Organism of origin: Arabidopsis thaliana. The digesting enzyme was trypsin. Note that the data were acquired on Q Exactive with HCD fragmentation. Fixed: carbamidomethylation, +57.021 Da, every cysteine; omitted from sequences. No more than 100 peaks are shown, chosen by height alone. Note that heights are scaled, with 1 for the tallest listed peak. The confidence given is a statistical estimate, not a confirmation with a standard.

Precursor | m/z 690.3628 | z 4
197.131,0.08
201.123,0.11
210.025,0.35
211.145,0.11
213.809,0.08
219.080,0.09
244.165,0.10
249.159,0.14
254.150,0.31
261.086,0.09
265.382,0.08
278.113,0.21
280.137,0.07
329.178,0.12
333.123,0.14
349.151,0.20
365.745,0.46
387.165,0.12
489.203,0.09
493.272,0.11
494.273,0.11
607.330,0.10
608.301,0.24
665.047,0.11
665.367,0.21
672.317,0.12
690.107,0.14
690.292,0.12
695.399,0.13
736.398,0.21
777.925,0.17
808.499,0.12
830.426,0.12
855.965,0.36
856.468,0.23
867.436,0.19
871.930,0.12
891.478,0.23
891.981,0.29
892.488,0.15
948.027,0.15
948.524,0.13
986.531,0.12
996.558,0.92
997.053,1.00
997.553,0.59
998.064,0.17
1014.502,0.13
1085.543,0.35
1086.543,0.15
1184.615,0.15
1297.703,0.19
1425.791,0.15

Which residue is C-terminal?
That is lysine (K).

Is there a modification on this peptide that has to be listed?
Yes - oxidation on M7.

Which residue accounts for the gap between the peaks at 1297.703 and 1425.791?
The two peaks differ by 128.088; this matches lysine (K), residue mass 128.095.

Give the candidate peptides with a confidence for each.
ASIYNAM[Oxidation]PLAGVEKLVAFMKDFQAK
Probability: 0.99

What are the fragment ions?
y_2-NH3 (201.123) | internal-PL (211.145) | internal-AM[Oxidation] (219.080) | a_3 (244.165) | b_3-H2O (254.150) | internal-YN (278.113) | y_3-NH3 (329.178) | internal-NAM[Oxidation] (333.123) | internal-YNA (349.151) | y_4 (493.272) | y_5 (608.301) | y_6 (736.398) | y_13++ (777.925) | y_15++ (855.965) | y_15++ iso1 (856.468) | y_7 (867.436) | y_16++ (891.478) | y_16++ iso1 (891.981) | y_16++ iso2 (892.488) | y_17++ (948.027) | y_17++ iso1 (948.524) | y_18++ (996.558) | y_18++ iso1 (997.053) | y_18++ iso2 (997.553) | y_8 (1014.502) | y_9 (1085.543) | y_9 iso1 (1086.543) | y_10 (1184.615) | y_11 (1297.703) | y_12 (1425.791)

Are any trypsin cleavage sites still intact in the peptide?
The count is 2, after K14 and K20.